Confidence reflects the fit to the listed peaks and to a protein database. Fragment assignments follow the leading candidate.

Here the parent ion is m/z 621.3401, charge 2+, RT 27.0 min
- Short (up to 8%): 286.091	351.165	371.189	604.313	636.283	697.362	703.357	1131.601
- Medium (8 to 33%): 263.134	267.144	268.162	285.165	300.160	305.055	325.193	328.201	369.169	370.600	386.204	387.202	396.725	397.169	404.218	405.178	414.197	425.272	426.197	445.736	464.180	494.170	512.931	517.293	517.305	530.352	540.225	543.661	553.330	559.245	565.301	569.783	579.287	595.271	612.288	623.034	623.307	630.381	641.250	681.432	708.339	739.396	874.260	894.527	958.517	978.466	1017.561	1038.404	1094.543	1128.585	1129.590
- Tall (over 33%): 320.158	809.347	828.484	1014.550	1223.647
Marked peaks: 404.218 y3, 517.293 y4, 630.381 y5, 828.484 y7, 1014.550 y9, 1128.585 y10, 414.197 b4, 612.288 b6, 386.204 y3-H2O, 267.144 b3-H2O, 397.169 b4-NH3, 595.271 b6-NH3, 425.272 internal PTLL, 553.330 internal PTLLQ, 681.432 internal PTLLQK, 1129.590 y10+i
Possible peptides:
#1 INGEPTLLQKE	99%
PTMs: none | Formula: C54H92N14O19 | Calculated mass: 1240.6663 Da | Mass error: -0.5 ppm | Cleavages seen: 6 of 10 | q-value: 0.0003 | Protein: DNA-directed RNA polymerase subunit beta (rpoB, B8GZW7) | Position in protein: 645-655 | Observed mass: 1240.666 Da | Specificity: one end was not made by the enzyme | Stretches of unproven order: G3-E4, P5-T6, Q9-E11

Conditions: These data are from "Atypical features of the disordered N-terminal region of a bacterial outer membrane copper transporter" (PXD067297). The sample was obtained from Caulobacter vibrioides NA1000. Sample details: strain: NA1000; medium: PYE. Cleavage enzyme: trypsin. Spectra were acquired on timsTOF Pro.